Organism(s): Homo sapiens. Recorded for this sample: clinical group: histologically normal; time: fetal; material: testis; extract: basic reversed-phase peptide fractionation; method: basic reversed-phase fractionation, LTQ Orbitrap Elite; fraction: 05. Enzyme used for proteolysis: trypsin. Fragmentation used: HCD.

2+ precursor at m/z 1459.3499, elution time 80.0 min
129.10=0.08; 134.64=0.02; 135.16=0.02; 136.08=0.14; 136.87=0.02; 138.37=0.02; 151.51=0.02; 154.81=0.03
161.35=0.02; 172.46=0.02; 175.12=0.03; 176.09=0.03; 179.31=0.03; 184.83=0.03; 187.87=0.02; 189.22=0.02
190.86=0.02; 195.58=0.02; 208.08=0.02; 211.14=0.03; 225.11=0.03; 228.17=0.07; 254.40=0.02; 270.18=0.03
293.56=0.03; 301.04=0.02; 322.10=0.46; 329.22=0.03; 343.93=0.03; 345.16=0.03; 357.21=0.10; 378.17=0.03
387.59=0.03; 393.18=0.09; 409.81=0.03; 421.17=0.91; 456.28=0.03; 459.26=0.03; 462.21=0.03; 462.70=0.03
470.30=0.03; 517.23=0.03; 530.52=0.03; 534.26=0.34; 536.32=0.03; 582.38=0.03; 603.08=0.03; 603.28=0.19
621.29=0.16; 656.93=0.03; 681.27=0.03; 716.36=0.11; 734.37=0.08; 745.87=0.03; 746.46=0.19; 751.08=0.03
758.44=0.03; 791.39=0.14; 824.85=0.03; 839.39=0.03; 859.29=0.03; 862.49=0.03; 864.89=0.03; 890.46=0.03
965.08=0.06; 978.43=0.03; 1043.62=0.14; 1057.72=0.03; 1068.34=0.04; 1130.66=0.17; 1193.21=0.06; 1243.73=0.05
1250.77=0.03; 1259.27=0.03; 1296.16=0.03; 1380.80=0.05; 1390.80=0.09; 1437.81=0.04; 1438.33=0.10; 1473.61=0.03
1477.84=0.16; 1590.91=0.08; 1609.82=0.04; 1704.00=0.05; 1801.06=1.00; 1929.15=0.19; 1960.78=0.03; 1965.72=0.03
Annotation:
- 175.12: y1
- 536.32: y4
- 746.46: y6
- 1043.62: y9
- 1130.66: y10
- 1243.73: y11
- 1390.80: y12
- 1477.84: y13
- 1590.91: y14
- 1704.00: y15
- 1801.06: y16
- 1929.15: y17
- 965.08: y17 2+
- 322.10: b2
- 421.17: b3
- 534.26: b4
- 621.29: b5
- 734.37: b6
- 791.39: b7
- 890.46: b8
- 603.28: b5-H2O
- 716.36: b6-H2O
- 393.18: a3
- 211.14: internal-PL
- 228.17: internal-VK
- 270.18: internal-LGV
- 357.21: internal-SLGV
- 136.08: Imm-Y
Proposed peptide: [Carbamyl]-DYVISLGVVKPLLSFISPSIPITFLR 99%
Modifications: carbamylation on the N-terminus; Elemental formula: C140H225N31O36; Monoisotopic mass: 2916.6729 Da; Explained intensity: 73%; Neutral mass: 2916.685 Da